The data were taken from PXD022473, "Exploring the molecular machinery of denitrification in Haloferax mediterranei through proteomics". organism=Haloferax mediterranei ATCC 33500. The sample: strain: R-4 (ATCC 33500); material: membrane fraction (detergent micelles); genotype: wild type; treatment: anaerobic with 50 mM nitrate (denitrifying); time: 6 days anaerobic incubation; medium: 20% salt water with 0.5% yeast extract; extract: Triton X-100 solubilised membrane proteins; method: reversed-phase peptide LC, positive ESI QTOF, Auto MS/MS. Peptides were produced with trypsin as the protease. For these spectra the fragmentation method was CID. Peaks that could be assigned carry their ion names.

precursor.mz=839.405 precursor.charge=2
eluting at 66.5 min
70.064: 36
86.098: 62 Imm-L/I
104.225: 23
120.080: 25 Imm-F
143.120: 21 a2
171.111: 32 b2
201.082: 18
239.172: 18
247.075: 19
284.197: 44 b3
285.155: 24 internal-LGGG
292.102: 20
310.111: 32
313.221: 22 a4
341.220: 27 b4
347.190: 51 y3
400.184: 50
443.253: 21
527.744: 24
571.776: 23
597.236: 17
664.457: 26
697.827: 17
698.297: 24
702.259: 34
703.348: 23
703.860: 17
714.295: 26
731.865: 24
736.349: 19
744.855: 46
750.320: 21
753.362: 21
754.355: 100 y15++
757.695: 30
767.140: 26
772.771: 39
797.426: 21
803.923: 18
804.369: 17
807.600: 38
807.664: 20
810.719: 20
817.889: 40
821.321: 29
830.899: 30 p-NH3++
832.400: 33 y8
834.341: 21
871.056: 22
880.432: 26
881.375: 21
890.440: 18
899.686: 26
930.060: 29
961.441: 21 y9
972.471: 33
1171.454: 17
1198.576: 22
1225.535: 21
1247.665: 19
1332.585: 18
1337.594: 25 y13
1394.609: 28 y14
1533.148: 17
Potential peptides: {"GLLGGGDFEEADAVAEK": "90%"}
Mods: none; Chemical formula: C72H112N18O28; Calculated monoisotopic mass: 1676.7893 Da; Intensity explained: 31%; Backbone bonds with an ion: 6 of 16; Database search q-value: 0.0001; From protein: Probable glucose-6-phosphate isomerase (pgi, I3R692); Protein positions: 408-424